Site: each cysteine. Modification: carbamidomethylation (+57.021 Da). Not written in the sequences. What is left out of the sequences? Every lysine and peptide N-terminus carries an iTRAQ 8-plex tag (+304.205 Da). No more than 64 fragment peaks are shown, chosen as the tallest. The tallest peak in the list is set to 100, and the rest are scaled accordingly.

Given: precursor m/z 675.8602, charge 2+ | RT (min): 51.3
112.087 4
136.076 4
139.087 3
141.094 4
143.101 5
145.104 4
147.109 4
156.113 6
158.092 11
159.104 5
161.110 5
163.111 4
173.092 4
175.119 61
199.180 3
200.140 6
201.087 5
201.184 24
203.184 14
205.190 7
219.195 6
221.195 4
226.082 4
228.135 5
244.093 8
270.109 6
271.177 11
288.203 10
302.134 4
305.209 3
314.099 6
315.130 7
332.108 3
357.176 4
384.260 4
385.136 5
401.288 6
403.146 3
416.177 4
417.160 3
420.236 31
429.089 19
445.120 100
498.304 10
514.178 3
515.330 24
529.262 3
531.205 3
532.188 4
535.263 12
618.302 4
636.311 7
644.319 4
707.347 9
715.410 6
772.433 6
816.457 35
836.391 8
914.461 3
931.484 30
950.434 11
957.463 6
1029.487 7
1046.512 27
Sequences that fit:
1. N[Deamidated]DTAENLLR [almost certain, 99%]
Modified residues: deamidation on N1
Elemental formula: C49[13C]7H95N16[15N]O21
Theoretical neutral mass: 1349.7094 Da
Cleavages seen: 8 of 8
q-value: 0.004
Protein match: Inositol-3-phosphate synthase 1 (Isyna1, Q6AYK3)
Precursor neutral mass: 1349.706 Da
Order taken from the database: none
Marked peaks: 175.119 y1+ | 816.457 y7+ | 420.236 b1+ | 931.484 y8+ | 515.330 y4+ | 535.263 b2+ | 158.092 y1-NH3+ | 271.177 y2-NH3+ | 950.434 b6+ | 288.203 y2+ | 498.304 y4-NH3+ | 707.347 b4+ | 836.391 b5+ | 244.093 EN internal | 636.311 b3+ | 315.130 AEN internal | 715.410 y6+ | 401.288 y3+ | 200.140 NL-CO internal | 201.087 AE internal | 228.135 NL internal | 226.082 EN-H2O internal | 302.134 TAE internal | 416.177 TAEN internal | 173.092 TA internal | 384.260 y3-NH3+ | 357.176 ENL internal | 618.302 b3-H2O+ | 112.087 imm. R-NH3 | 914.461 y8-NH3+ | 305.209 whole tag | 417.160 DTAE internal

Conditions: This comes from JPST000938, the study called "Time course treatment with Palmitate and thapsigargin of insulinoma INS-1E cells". The sample analysed here came from Rattus rattus. Proteins were cut into peptides with trypsin. How were the spectra acquired? On LTQ Orbitrap Velos, using HCD.